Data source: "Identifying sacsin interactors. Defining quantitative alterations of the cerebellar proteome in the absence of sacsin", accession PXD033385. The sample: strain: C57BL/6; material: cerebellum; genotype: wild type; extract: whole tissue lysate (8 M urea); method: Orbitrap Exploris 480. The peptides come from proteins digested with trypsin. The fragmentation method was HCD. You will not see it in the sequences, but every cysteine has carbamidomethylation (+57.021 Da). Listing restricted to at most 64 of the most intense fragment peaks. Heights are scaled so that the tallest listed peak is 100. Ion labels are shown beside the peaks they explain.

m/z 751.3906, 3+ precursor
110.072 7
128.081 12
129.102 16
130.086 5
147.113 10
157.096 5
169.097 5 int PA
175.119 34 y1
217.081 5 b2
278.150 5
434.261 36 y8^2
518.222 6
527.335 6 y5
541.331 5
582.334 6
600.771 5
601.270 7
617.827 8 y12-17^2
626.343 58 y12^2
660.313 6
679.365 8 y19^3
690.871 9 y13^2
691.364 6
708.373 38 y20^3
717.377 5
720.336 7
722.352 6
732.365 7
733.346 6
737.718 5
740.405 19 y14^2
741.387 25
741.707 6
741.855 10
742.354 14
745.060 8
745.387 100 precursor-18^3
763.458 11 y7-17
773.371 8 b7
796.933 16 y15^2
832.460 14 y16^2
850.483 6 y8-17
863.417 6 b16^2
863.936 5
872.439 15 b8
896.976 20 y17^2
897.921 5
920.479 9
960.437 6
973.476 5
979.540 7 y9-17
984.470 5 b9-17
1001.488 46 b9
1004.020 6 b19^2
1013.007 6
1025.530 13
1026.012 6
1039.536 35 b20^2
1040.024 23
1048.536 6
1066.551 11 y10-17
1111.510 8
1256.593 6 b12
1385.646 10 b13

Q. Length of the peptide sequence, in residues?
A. Peptide length = 21 residues.

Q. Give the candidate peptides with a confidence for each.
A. ESSREALVEPASESPRPALAR 0.99